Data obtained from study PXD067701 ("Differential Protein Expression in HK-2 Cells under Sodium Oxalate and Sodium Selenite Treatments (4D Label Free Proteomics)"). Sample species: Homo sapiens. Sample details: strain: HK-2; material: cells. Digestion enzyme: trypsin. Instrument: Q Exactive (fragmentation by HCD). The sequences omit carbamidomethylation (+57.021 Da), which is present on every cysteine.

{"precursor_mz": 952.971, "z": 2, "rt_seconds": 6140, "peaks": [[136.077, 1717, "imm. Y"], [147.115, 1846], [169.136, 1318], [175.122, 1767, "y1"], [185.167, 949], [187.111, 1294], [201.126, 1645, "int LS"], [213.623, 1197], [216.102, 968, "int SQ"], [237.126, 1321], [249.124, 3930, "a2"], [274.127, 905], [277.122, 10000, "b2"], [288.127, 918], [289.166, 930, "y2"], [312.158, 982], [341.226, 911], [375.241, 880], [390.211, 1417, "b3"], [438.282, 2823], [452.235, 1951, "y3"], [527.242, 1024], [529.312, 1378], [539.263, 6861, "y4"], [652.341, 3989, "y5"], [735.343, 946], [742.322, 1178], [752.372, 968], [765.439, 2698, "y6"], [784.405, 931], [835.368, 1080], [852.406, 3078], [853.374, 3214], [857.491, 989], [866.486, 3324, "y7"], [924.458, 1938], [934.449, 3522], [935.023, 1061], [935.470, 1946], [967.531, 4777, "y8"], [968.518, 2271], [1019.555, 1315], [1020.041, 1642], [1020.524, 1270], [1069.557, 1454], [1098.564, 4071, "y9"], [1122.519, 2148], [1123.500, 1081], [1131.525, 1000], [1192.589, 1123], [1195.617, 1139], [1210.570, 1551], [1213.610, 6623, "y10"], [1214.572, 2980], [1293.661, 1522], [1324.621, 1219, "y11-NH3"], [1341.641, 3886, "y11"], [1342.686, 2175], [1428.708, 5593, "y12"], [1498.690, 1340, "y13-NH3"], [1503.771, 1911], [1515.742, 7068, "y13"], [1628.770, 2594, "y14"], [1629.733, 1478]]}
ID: FELSSQDMTTLLSYNR, probability 0.99
Elemental formula: C82H129N21O29S; Calculated mass: 1903.8986 Da; From protein: Aldo-keto reductase family 1 member B1 (AKR1B1, P15121); Protein positions: 279-294; Species: Homo sapiens; Precursor neutral mass: 1903.927 Da; Stretches of unproven order: F1-E2